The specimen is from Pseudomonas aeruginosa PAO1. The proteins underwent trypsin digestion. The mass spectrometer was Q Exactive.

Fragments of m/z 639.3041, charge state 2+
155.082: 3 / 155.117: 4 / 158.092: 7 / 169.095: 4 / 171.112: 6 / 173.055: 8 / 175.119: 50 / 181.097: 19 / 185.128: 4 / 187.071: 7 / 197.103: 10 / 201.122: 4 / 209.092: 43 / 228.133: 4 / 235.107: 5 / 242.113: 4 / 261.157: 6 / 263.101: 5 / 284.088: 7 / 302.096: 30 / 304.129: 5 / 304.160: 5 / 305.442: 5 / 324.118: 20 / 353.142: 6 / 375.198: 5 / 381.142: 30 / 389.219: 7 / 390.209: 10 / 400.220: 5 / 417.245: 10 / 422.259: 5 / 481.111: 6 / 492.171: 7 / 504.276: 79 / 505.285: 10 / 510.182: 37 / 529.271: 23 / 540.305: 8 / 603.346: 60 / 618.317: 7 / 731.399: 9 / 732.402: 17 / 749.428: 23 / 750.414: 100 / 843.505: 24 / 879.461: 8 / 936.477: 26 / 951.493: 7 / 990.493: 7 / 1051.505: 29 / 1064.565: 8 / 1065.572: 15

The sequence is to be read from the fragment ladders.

With a charge of 2+, the precursor at m/z 639.3041 amounts to 1276.594 Da as a neutral molecule.

y series, read from the C-terminus, beginning at water plus a proton (19.018):
y1 175.119: +156.101 = R
y2 304.160: +129.041 = E
y3 417.245: +113.085 = L/I
y4 504.276: +87.031 = S
y5 603.346: +99.070 = V
y6 750.414: +147.068 = F
y7 879.461: +129.047 = E
y8 936.477: +57.016 = G
y9 1051.505: +115.028 = D
What remains between the final y ion and the whole peptide (MH+)? 226.10 = a mass that would fit E + P

Partial sequence: [226.10 Da]DGEFVSLER. Leu and Ile weigh the same, so both are written L.

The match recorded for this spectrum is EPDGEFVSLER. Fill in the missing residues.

- EP: calculated 226.095, observed 226.10
Calculated mass 1276.594 Da; observed 1276.594 Da.

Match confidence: 99%
Marked peaks: 158.09 [y1-NH3] | 173.06 [int DG] | 175.12 [y1] | 187.07 [int GE] | 201.12 [int SL] | 209.09 [b2-H2O] | 284.09 [int DGE-H2O] | 302.10 [int DGE] | 304.16 [y2] | 324.12 [b3-H2O] | 381.14 [b4-H2O] | 400.22 [y3-NH3] | 417.25 [y3] | 504.28 [y4] | 510.18 [b5-H2O] | 603.35 [y5] | 732.40 [y6-H2O] | 750.41 [y6] | 879.46 [y7] | 936.48 [y8] | 1051.51 [y9]